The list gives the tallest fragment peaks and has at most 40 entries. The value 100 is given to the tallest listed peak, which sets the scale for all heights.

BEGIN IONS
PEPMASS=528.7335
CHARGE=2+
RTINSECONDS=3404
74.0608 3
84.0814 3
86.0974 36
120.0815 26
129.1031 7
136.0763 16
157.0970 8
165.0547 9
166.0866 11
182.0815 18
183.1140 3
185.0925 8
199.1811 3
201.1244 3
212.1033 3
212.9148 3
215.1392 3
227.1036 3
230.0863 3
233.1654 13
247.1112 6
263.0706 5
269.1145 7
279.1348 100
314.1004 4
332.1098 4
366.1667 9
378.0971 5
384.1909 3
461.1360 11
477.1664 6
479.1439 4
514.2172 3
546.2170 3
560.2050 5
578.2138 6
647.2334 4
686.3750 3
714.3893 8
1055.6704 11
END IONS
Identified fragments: 182.0815 y1 +Y | 279.1348 y2 +P | 366.1667 y3 +S | 247.1112 b2 +VM[Oxidation] | 477.1664 b4 +DD | 578.2138 b5 +T | 183.1140 b2-CH4SO | 514.2172 b5-CH4SO | 560.2050 b5-H2O | 157.0970 internal SP-CO | 185.0925 internal SP | 201.1244 internal IS | 215.1392 internal TI | 263.0706 internal M[Oxidation]D | 314.1004 internal DDT-H2O | 332.1098 internal DDT | 378.0971 internal M[Oxidation]DD | 479.1439 internal M[Oxidation]DDT | 74.0608 imm(T) | 86.0974 imm(L/I) | 136.0763 imm(Y)
Suggested sequence: VM[Oxidation]DDTISPY (99%)
Mods: oxidation on M2; Precursor mass error: +4.1 ppm; Backbone bonds with an ion: 6 of 8; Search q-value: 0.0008; Source protein: Sphingolipid delta(4)-desaturase DES1 (DEGS1, O15121); Residues the ladder does not order: V1-M2

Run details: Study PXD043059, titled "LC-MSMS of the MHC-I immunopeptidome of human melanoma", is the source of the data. Organism: Homo sapiens. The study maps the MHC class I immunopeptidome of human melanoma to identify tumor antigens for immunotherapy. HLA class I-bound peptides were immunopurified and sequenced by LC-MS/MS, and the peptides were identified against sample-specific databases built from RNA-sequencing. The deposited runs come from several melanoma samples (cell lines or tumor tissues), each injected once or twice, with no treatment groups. Recorded for this sample: extract: MHC class I immunoprecipitated peptides. Protease: none. These spectra were measured on orbitrap.